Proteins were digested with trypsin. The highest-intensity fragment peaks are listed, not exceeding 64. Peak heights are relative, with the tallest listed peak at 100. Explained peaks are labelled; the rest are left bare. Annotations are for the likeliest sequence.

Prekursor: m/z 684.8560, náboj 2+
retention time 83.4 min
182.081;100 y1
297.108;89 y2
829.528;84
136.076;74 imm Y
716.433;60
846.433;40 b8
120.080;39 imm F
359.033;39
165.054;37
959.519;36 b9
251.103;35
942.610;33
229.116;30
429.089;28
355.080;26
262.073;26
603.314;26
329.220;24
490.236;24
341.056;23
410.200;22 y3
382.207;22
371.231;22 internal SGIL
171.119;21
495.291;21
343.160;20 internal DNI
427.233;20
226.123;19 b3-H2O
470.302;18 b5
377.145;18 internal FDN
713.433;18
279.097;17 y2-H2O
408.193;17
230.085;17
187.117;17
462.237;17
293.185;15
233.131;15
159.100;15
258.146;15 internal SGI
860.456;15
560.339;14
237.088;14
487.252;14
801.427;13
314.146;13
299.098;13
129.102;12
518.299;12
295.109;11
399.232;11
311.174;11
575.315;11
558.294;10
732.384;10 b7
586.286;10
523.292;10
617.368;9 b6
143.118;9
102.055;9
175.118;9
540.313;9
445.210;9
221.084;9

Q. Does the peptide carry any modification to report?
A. No, none to report.

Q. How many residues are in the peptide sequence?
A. It contains 12 residues.

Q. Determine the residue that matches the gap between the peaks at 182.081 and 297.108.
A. Spacing 115.027 -> aspartate (D), residue mass 115.027.

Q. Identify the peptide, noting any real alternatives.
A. VSGILFDNIIDY (99%)

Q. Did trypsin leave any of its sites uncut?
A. Missed sites: 0.

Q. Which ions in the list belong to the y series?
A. y1, y2 and y3.

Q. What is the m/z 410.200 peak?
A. At m/z 410.200: y3, corresponding to the last 3 residues (IDY), charge 1+.